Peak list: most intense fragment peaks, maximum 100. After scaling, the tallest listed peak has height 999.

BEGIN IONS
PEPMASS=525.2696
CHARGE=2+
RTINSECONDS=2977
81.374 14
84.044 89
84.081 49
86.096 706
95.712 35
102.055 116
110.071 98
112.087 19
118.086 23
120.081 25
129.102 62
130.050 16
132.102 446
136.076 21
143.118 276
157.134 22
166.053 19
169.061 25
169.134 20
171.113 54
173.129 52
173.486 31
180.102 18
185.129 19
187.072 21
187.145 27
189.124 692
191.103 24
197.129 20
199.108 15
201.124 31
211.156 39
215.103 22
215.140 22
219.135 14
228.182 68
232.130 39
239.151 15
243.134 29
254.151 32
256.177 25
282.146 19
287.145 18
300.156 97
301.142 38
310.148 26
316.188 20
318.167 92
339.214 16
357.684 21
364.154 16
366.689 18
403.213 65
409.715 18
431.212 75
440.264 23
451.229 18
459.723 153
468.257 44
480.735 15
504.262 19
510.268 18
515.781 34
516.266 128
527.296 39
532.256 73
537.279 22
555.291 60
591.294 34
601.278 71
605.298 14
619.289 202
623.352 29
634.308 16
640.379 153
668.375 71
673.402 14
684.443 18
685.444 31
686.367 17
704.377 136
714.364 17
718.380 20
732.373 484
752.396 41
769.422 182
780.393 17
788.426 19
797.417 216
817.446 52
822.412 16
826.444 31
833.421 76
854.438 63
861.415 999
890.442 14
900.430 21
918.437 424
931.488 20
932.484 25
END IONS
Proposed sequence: RVM(ox)ESLEGL
Conf.: 99%
Precursor mass error: +2.2 ppm | Explained intensity: 76% | Bond coverage: 7 of 8 | From protein: Hypoxia-inducible lipid droplet-associated protein (HILPDA, Q9Y5L2) | Position in protein: 22-30 | Protein's organism: Homo sapiens | Observed mass: 1048.525 Da | Order not fixed by the main ion series: R1-V2
What each peak is:
84.044	Imm-E-H2O
86.096	Imm-L/I
102.055	Imm-E
112.087	Imm-R-NH3
132.102	y1
169.061	int EG-H2O
171.113	y2-H2O
173.129	int SL-CO
187.072	int EG
189.124	y2
201.124	int SL
215.140	int LE-CO
228.182	a2
239.151	b2-NH3
243.134	int LE
256.177	b2
300.156	y3-H2O
301.142	b5-H2O++
310.148	b5++
318.167	y3
339.214	b3-CH4SO
357.684	b6-H2O++
366.689	b6++
403.213	b3
431.212	b7++
459.723	b8++
468.257	b4-CH4SO
504.262	a4
516.266	precursor-H2O++
532.256	b4
555.291	b5-CH4SO
591.294	a5
601.278	b5-H2O
619.289	b5
668.375	b6-CH4SO
704.377	a6
714.364	b6-H2O
732.373	b6
797.417	b7-CH4SO
833.421	a7
854.438	b8-CH4SO
861.415	b7
890.442	a8
900.430	b8-H2O
918.437	b8
Probable co-eluting peptide: KVTEM(ox)LVNV (2+, m/z 524.79): y1 118.086, y2 232.130, b5 605.298, b6 718.380, b7 817.446, b8 931.488

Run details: organism=Homo sapiens. Sample conditions: run type: fraction series; strain: SK-N-MC expressing HLA-A*02:01; material: cells; health: Ewing sarcoma; treatment: interferon gamma; dose: 100 IU/mL; time: 24 h; extract: HLA class I peptides (bb7.2 immunoprecipitation); fraction: 1. The experiment did not involve protease digestion of the sample. Spectra were recorded on Orbitrap Fusion using HCD fragmentation.